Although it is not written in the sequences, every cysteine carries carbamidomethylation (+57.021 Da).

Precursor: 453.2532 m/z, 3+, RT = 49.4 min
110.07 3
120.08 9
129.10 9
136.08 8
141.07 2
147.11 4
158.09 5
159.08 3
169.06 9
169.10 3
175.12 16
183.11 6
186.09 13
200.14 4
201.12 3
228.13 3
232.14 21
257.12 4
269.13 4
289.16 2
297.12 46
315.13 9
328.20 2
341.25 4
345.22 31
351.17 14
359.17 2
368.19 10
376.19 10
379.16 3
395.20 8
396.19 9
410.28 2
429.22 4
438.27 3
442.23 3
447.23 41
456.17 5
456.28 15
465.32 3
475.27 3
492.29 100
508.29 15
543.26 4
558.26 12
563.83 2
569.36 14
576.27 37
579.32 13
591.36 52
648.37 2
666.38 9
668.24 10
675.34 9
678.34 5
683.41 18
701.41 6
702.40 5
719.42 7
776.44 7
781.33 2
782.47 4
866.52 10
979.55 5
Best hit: KLVDINVEASNR
Estimated confidence: 99%
Elemental formula: C57H100N18O20; Share of listed intensity explained: 30%; Backbone bonds with an ion: 9 of 11; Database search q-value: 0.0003; Measured neutral mass: 1356.738 Da; Stretches of unproven order: K1-V3
Peak assignments:
158.09 y1-NH3
175.12 y1
289.16 y2
341.25 b3
359.17 y3-NH3
376.19 y3
429.22 y4-H2O
438.27 b4-H2O
442.23 int VDIN
447.23 y4
456.28 b4
558.26 y5-H2O
569.36 b5
576.27 y5
666.38 b6-NH3
675.34 y6
683.41 b6
782.47 b7
Likely co-fragmented peptide: EGQVFLGR (2+), giving y2 232.14, b3 315.13, y3 345.22, y4 492.29, y5 591.36, y6 719.42, y7 776.44

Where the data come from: The digesting enzyme was trypsin. Instrument for these spectra: Orbitrap Exploris 480.